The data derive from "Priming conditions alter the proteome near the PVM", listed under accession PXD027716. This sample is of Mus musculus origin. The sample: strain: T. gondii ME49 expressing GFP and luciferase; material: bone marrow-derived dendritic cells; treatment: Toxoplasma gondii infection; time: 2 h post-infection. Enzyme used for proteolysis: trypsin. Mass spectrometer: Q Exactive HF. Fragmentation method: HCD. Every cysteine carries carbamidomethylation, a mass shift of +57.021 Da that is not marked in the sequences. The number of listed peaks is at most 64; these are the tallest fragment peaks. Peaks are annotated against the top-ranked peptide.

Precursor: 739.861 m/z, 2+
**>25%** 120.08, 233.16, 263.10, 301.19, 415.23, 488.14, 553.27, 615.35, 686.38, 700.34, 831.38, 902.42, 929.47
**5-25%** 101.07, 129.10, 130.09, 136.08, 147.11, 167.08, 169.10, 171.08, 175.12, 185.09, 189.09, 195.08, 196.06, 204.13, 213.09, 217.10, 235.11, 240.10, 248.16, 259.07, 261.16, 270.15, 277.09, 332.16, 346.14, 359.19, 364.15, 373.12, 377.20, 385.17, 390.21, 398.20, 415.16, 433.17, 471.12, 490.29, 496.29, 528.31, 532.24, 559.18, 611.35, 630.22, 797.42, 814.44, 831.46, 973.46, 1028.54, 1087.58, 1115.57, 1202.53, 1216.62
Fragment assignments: 147.11 = y1 +K, 204.13 = y2 +G, 301.19 = y3 +P, 415.23 = y4 +N, 528.31 = y5 +I, 615.35 = y6 +S, 686.38 = y7 +A, 814.44 = y8 +Q, 929.47 = y9 +D, 1028.54 = y10 +V, 1115.57 = y11 +S, 1216.62 = y12 +T, 263.10 = b2 +FD, 364.15 = b3 +T, 129.10 = y1-H2O, 130.09 = y1-NH3, 398.20 = y4-NH3, 797.42 = y8-NH3, 346.14 = b3-H2O, 433.17 = b4-H2O, 532.24 = b5-H2O, 235.11 = a2, 171.08 = int TS-H2O, 189.09 = int TS, 101.07 = imm Q, 120.08 = imm F
Assignment: FDTSVDQASINPGK
Confidence in the match: almost certain
Mods: none | Formula: C63H99N17O24 | Calculated monoisotopic mass: 1477.7049 Da | Explained intensity: 51% | Bond coverage: 12 of 13 | From protein: Hexokinase-3 (Hk3, Q3TRM8) | Protein's organism: Mus musculus | Precursor neutral mass: 1477.707 Da | Order not fixed by the main ion series: F1-D2
Another precursor seems to contribute: FLEQQNQVLETK (2+), giving 248.16 = y2, 261.16 = b2, 377.20 = y3, 490.29 = y4, 831.46 = y7, 1087.58 = y9